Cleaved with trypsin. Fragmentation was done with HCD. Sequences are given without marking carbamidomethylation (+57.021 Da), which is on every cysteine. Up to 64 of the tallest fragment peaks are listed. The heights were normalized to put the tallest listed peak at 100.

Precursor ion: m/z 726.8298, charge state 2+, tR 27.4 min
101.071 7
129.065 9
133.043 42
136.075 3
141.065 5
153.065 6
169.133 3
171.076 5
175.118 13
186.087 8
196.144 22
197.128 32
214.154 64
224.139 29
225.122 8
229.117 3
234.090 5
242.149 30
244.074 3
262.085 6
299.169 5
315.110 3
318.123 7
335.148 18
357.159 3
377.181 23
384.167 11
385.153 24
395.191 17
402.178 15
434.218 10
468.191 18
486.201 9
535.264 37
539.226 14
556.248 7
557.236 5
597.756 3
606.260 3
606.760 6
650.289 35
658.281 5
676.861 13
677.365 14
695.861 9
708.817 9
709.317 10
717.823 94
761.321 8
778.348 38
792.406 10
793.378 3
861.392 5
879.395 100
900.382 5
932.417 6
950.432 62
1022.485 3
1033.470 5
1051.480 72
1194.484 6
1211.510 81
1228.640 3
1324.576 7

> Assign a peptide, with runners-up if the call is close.
QLCTATQDTVCR
Certainty: very high

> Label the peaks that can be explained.
879.395 [y7], 717.823 [precursor-H2O++], 1211.510 [y10], 1051.480 [y9], 214.154 [a2], 950.432 [y8], 133.043 [imm. C(cam)], 778.348 [y6], 535.264 [y4], 650.289 [y5], 242.149 [b2], 224.139 [b2-H2O], 385.153 [b3-NH3], 335.148 [y2], 402.178 [b3], 175.118 [y1], 384.167 [b3-H2O], 434.218 [y3], 486.201 [b4-NH3], 225.122 [b2-NH3], 761.321 [y6-NH3], 101.071 [a1], 318.123 [y2-NH3], 556.248 [b5-H2O], 262.085 [internal-CT], 1194.484 [y10-NH3], 932.417 [y8-H2O], 557.236 [b5-NH3], 658.281 [b6-NH3], 1033.470 [y9-H2O], 900.382 [b8-H2O], 234.090 [internal-CT-CO], 861.392 [y7-H2O], 244.074 [internal-CT-H2O], 606.260 [y10++]

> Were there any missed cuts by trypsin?
Zero.

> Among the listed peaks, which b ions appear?
b2 and b3.

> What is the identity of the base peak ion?
You are looking at y7 at m/z 879.395, which corresponds to the last 7 residues (TQDTVCR), charge 1+.